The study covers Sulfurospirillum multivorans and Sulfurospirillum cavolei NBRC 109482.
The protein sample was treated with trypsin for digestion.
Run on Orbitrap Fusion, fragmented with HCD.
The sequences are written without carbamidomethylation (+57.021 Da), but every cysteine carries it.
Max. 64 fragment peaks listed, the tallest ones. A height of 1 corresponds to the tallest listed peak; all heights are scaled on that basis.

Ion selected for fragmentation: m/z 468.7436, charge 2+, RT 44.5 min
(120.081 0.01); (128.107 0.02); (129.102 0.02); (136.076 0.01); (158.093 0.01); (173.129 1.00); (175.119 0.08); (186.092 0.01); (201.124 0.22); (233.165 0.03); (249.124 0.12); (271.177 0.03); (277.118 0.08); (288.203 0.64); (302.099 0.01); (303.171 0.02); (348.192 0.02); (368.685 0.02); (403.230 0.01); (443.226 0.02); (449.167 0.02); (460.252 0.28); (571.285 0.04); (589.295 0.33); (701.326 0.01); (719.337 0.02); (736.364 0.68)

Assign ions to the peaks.
* 175.119 = y1+
* 288.203 = y2+
* 403.230 = y3+
* 460.252 = y4+
* 589.295 = y5+
* 736.364 = y6+
* 368.685 = y6++
* 201.124 = b2+
* 348.192 = b3+
* 158.093 = y1-NH3+
* 271.177 = y2-NH3+
* 443.226 = y4-NH3+
* 571.285 = y5-H2O+
* 719.337 = y6-NH3+
* 173.129 = a2+
* 249.124 = int(FE-CO)
* 277.118 = int(FE)
* 302.099 = int(EGD)
* 449.167 = int(FEGD)
* 120.081 = imm(F)

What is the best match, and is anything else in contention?
SLFEGDLR
Posterior probability: 0.99